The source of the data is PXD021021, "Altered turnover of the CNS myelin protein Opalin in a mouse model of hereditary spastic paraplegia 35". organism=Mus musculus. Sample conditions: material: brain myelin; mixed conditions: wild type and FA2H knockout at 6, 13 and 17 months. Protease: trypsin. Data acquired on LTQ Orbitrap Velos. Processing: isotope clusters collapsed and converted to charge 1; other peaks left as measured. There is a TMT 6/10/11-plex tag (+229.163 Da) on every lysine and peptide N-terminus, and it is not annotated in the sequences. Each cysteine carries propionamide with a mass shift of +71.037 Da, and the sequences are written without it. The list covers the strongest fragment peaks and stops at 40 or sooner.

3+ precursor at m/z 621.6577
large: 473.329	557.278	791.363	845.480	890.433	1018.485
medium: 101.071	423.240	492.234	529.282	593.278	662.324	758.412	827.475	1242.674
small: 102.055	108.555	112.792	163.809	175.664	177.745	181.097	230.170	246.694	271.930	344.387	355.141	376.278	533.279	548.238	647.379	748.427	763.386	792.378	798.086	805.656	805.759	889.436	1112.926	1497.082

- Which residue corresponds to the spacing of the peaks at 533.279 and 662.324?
  Subtraction gives 129.045, which matches the residue mass of glutamate (E) (129.043).

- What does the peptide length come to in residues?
  The peptide has 12 residues.

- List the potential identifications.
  {"ESSEQ(deam)VQPTCPK": 0.99}

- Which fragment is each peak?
  Q immonium (101.071), E immonium (102.055), intact tag (230.170), y1+ (376.278), y5++ (423.240), y2+ (473.329), b3+ (533.279), y3+ (647.379), b4+ (662.324), y4+ (748.427), b5+ (791.363), y5-H2O+ (827.475), y5+ (845.480), b6+ (890.433), b7+ (1018.485)

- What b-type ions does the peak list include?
  b3, b4, b5, b6 and b7.

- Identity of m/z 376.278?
  The identity of the m/z 376.278 peak is y1+: the last residue (K), charge 1+.

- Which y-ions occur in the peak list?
  y1, y2, y3, y4 and y5.